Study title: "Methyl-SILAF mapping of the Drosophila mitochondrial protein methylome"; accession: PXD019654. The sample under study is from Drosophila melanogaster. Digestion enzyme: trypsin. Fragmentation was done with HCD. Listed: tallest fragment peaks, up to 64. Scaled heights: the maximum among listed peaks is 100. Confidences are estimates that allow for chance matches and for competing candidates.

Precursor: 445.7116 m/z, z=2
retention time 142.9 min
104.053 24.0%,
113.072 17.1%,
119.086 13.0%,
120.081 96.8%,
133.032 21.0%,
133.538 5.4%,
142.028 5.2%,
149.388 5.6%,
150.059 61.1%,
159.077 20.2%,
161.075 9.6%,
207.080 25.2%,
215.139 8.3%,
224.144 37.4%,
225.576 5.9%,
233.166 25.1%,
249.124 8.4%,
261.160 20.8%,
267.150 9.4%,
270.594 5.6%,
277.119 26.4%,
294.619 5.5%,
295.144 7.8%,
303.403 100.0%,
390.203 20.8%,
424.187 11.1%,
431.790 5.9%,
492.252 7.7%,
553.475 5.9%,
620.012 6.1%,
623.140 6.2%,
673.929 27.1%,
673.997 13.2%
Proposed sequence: IFEFFGM (0.90)
Theoretical neutral mass: 889.4044 Da | Explained intensity: 50% | Bonds covered: 4 of 6 | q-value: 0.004 | Order not shown by the fragments: I1-F2
Peak assignments:
104.053 24.0% <imm(M)>,
113.072 17.1% <unassigned>,
119.086 13.0% <unassigned>,
120.081 96.8% <imm(F)>,
133.032 21.0% <unassigned>,
133.538 5.4% <unassigned>,
142.028 5.2% <unassigned>,
149.388 5.6% <unassigned>,
150.059 61.1% <y1>,
159.077 20.2% <unassigned>,
161.075 9.6% <unassigned>,
207.080 25.2% <y2>,
215.139 8.3% <unassigned>,
224.144 37.4% <unassigned>,
225.576 5.9% <unassigned>,
233.166 25.1% <a2>,
249.124 8.4% <FE-CO internal>,
261.160 20.8% <b2>,
267.150 9.4% <FF-CO internal>,
270.594 5.6% <unassigned>,
277.119 26.4% <FE internal>,
294.619 5.5% <unassigned>,
295.144 7.8% <FF internal>,
303.403 100.0% <unassigned>,
390.203 20.8% <b3>,
424.187 11.1% <FEF internal>,
431.790 5.9% <unassigned>,
492.252 7.7% <unassigned>,
553.475 5.9% <unassigned>,
620.012 6.1% <unassigned>,
623.140 6.2% <unassigned>,
673.929 27.1% <unassigned>,
673.997 13.2% <unassigned>